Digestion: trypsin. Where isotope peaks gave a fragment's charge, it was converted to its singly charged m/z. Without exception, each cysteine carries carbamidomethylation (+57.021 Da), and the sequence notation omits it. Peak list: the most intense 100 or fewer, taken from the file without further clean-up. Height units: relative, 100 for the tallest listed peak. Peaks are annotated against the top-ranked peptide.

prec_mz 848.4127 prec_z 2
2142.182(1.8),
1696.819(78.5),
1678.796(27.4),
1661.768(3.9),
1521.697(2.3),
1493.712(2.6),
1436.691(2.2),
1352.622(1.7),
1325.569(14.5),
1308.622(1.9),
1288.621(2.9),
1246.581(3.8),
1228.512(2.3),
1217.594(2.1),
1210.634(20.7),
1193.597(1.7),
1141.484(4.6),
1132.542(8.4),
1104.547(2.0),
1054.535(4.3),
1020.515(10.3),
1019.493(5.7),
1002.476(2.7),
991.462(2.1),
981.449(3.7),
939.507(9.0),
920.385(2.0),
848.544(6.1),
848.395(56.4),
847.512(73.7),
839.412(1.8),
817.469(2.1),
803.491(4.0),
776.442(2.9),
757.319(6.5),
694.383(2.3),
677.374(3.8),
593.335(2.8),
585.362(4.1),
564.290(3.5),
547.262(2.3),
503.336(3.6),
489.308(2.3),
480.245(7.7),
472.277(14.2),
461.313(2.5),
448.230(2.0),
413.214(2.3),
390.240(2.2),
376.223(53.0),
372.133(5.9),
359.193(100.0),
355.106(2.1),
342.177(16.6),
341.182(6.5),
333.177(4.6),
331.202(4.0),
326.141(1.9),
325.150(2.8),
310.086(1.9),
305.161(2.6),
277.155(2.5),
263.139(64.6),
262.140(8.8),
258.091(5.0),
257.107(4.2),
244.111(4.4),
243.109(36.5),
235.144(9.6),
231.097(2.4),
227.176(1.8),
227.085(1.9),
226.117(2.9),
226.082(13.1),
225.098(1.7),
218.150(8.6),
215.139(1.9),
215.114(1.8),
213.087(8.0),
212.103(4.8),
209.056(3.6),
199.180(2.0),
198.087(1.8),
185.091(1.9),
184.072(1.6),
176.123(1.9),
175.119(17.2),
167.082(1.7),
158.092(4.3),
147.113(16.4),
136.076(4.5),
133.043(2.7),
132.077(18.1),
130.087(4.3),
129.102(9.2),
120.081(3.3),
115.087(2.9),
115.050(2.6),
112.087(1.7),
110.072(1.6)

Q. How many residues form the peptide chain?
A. It contains 13 residues.

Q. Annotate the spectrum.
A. 175.119 y1 +R; 564.290 y4 +NQF; 677.374 y5 +L; 776.442 y6 +V; 939.507 y7 +Y; 1054.535 y8 +D; 1210.634 y9 +R; 243.109 b2 +NQ; 757.319 b6; 920.385 b7 +Y; 1132.542 b9 +VL; 1246.581 b10 +N; 1521.697 b12 +QF; 158.092 y1-NH3; 305.161 y2-NH3; 547.262 y4-NH3; 1193.597 y9-NH3; 1436.691 y11-NH3; 225.098 b2-H2O; 226.082 b2-NH3; 215.114 a2; 1104.547 a9; 1493.712 a12; 839.412 parent-H2O(2+); 376.223 YVL internal; 112.087 imm. R-NH3; 120.081 imm. F; 136.076 imm. Y; 176.123 y1 13C; 227.085 b2-NH3 13C; 244.111 b2 13C

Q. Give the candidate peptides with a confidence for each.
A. {"NQQDRDYVLNQFR": 0.99}

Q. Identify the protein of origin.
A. RNA helicase (LOC118272440, A0A9R0D8X8, Spodoptera frugiperda), residues 443 to 455 (not unique: other genes encoding it, 2).